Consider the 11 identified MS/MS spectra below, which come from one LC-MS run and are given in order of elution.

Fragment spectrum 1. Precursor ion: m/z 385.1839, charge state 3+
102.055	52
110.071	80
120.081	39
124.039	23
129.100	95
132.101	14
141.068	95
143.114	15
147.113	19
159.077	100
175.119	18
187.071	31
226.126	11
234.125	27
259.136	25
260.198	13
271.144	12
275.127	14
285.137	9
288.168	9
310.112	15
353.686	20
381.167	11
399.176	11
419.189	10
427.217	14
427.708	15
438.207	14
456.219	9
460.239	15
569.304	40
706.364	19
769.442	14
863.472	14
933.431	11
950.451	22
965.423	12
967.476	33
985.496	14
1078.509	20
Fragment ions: 102.055 = immonium E, 120.081 = immonium F, 147.113 = y1, 159.077 = a2, 187.071 = b2, 260.198 = y2, 353.686 = y6^2+, 427.217 = y7^2+, 706.364 = y6, 950.451 = y8-17, 967.476 = y8, 1078.509 = y9-18
Rank 1: GENFTETDIK (confidence 98%)
Backbone bonds with an ion: 5 of 9

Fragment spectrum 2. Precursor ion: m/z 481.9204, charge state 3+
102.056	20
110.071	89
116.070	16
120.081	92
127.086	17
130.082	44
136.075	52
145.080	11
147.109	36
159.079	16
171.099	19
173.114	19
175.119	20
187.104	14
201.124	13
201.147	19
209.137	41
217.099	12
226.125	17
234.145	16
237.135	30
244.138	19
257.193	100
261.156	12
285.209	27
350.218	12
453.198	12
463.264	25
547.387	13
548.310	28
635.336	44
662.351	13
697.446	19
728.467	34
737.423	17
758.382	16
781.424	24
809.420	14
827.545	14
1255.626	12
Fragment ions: 102.056 = immonium E, 120.081 = immonium F, 234.145 = y2, 635.336 = y7, 662.351 = b5, 781.424 = a6, 809.420 = b6
Rank 1: KKEEFFSGSAVSK (confidence 90%)
Backbone bonds with an ion: 3 of 12

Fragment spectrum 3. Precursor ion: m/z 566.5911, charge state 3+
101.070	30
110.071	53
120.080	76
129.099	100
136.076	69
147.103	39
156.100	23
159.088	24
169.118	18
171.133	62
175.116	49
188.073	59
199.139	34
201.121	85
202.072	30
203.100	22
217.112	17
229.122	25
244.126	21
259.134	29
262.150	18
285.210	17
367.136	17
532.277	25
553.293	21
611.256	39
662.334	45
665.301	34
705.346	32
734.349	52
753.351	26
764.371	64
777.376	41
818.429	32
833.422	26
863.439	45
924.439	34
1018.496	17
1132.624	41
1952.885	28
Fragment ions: 110.071 = immonium H, 120.080 = immonium F, 136.076 = immonium Y, 175.116 = y1, 367.136 = b3, 611.256 = b5, 662.334 = y5, 777.376 = y6, 924.439 = y7
Rank 1: HNDPFYFDEETKR (confidence 99%)
Backbone bonds with an ion: 6 of 12

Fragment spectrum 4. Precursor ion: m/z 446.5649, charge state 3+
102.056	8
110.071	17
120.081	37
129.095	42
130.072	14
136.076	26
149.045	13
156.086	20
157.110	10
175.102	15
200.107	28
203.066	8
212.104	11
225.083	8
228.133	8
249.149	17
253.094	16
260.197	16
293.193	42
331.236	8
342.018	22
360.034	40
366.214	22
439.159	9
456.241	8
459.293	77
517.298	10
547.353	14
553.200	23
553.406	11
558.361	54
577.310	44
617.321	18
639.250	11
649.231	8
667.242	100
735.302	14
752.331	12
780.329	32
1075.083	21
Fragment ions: 102.056 = immonium E, 110.071 = immonium H, 228.133 = int VGA, 253.094 = b2, 260.197 = y2, 331.236 = y3, 439.159 = b4, 459.293 = y5, 553.200 = b6, 558.361 = y6, 639.250 = a7, 649.231 = b7-18, 667.242 = b7, 752.331 = a8, 780.329 = b8
Rank 1: DHGEGGNIVGAALK (confidence 99%)
Backbone bonds with an ion: 8 of 13

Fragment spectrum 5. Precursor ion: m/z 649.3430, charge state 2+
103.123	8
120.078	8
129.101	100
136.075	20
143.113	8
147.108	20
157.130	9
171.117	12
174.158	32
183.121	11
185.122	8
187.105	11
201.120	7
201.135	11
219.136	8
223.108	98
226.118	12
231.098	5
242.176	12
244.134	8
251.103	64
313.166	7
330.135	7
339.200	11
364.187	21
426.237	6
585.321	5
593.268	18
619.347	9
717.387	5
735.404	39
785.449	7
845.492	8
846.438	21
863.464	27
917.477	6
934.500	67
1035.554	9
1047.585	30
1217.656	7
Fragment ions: 129.101 = y1-18, 136.075 = immonium Y, 223.108 = a2, 226.118 = int PQ, 251.103 = b2, 364.187 = b3, 426.237 = int SPQL, 717.387 = y6-18, 735.404 = y6, 846.438 = y7-17, 863.464 = y7, 917.477 = y8-17, 934.500 = y8, 1047.585 = y9
Rank 1: SYLAQSPQLYK (confidence 90%)
Backbone bonds with an ion: 4 of 10

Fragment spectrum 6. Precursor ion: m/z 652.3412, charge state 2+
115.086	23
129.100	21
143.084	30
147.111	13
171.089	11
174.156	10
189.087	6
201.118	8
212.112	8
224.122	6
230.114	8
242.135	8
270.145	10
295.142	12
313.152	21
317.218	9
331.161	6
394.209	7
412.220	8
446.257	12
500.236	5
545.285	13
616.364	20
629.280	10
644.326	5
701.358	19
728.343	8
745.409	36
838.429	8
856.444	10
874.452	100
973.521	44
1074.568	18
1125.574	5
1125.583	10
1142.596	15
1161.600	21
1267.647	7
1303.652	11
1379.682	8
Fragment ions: 115.086 = a2, 143.084 = b2, 147.111 = y1, 189.087 = int ST, 230.114 = b3, 313.152 = b4-18, 317.218 = y3, 331.161 = b4, 412.220 = b5-18, 446.257 = y4, 616.364 = y6, 745.409 = y7, 856.444 = y8-18, 874.452 = y8, 973.521 = y9, 1074.568 = y10, 1161.600 = y11
Rank 1: AASTVEEAVEAVK (confidence 99%)
Backbone bonds with an ion: 9 of 12

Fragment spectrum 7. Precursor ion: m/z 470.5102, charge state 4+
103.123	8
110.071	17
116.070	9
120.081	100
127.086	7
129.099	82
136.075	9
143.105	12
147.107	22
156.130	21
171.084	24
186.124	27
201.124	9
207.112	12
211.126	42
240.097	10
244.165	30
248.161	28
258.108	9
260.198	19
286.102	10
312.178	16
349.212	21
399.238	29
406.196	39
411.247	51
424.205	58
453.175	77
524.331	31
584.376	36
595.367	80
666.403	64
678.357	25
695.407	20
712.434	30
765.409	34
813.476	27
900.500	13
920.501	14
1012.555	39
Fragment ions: 110.071 = immonium H, 120.081 = immonium F, 186.124 = a2, 312.178 = y2, 411.247 = y3, 524.331 = y4, 595.367 = y5, 666.403 = y6, 678.357 = b6, 813.476 = y7, 900.500 = y8
Rank 1: NVEHVVITSSFAAIVHR (confidence 99%)
Backbone bonds with an ion: 8 of 16

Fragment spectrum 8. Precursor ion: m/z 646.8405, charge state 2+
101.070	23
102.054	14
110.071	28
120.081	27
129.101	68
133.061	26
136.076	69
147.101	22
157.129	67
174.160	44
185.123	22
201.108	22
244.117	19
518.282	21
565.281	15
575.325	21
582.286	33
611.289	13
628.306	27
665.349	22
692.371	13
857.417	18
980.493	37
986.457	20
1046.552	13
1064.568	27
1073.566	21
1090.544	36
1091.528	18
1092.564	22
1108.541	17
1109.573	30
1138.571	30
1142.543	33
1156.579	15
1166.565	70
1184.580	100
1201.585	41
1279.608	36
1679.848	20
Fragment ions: 101.070 = immonium Q, 102.054 = immonium E, 120.081 = immonium F, 129.101 = y1-18, 518.282 = y4, 665.349 = y5, 980.493 = y8, 1090.544 = y9-18, 1091.528 = y9-17, 1108.541 = y9
Rank 1: AIQSDLFELEK (confidence 90%)
Backbone bonds with an ion: 4 of 10
Another precursor seems to contribute: YPSLSIHGVEGAFYGSGAK [z=3] - 582.286 = y6, 857.417 = y9, 986.457 = y10, 1142.543 = y12, 1279.608 = y13, 1679.848 = y17

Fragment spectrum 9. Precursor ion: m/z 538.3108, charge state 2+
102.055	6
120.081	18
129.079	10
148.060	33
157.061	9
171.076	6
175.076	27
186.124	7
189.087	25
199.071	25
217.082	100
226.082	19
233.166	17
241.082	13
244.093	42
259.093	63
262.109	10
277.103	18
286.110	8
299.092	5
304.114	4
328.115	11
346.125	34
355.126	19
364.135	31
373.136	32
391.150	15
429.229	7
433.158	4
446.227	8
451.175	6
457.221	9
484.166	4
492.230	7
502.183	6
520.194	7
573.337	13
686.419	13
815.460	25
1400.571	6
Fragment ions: 102.055 = immonium E, 120.081 = immonium F, 233.166 = a2, 573.337 = y5, 686.419 = y6, 815.460 = y7
Rank 1: FLELGVELR (confidence 90%)
Backbone bonds with an ion: 3 of 8

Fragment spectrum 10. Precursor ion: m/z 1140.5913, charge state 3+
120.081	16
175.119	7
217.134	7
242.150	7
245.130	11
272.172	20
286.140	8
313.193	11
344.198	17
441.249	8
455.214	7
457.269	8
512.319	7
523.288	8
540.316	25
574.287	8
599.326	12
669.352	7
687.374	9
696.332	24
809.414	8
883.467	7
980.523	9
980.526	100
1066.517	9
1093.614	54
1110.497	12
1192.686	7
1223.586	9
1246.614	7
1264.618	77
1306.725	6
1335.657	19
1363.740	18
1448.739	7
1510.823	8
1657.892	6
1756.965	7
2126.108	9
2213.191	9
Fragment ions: 120.081 = immonium F, 175.119 = y1, 242.150 = b3, 313.193 = b4, 441.249 = b5, 455.214 = int PELD, 512.319 = a6, 523.288 = b6-17, 540.316 = b6, 599.326 = y6, 883.467 = y9, 980.526 = y10, 1093.614 = y11, 1192.686 = y12, 1306.725 = y13, 1363.740 = y14, 1510.823 = y15, 1657.892 = y16
Rank 1: GALAQVPELDPNSVEEIFFGNVLPANVGQAPAR (confidence 85%)
Backbone bonds with an ion: 14 of 32

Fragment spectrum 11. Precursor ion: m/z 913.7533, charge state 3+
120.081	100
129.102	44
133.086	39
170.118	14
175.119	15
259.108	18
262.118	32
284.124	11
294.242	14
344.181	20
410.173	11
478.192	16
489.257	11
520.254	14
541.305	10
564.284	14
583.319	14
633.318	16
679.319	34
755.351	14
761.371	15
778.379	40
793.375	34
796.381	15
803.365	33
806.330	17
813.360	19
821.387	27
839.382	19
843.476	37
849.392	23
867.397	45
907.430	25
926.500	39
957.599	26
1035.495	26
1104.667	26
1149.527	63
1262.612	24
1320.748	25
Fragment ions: 120.081 = immonium F, 175.119 = y1, 259.108 = b2-18, 410.173 = int FFD, 478.192 = b4, 520.254 = int PFFQ, 564.284 = y4, 679.319 = y5, 761.371 = y6-17, 778.379 = y6, 907.430 = y7, 1035.495 = y8, 1149.527 = y9, 1262.612 = y10
Rank 1: [Acetyl]-SFNSPFFQFFDAINQEVDQFNR (confidence 90%)
Backbone bonds with an ion: 9 of 21

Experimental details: Protease for the digest: trypsin.